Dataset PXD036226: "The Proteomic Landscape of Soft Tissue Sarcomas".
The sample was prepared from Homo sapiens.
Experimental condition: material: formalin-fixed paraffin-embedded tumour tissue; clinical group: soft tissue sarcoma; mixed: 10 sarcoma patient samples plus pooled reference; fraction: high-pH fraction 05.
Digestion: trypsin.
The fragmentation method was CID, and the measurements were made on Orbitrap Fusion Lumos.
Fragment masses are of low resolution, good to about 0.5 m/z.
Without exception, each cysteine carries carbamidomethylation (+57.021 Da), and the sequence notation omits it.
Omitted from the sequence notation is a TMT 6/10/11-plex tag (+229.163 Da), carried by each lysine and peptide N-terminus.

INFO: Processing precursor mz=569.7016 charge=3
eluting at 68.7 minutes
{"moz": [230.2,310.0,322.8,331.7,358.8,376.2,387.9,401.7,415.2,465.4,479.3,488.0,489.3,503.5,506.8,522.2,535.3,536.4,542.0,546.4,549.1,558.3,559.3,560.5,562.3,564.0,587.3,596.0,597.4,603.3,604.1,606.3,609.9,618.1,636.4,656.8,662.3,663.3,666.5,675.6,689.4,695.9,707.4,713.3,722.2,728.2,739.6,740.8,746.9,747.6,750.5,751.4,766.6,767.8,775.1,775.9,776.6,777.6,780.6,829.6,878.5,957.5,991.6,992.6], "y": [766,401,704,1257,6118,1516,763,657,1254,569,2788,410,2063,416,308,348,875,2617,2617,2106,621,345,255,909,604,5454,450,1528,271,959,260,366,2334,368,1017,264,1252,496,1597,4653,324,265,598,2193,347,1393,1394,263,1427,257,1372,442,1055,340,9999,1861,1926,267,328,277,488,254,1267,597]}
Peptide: unassigned
Measured neutral mass: 1706.083 Da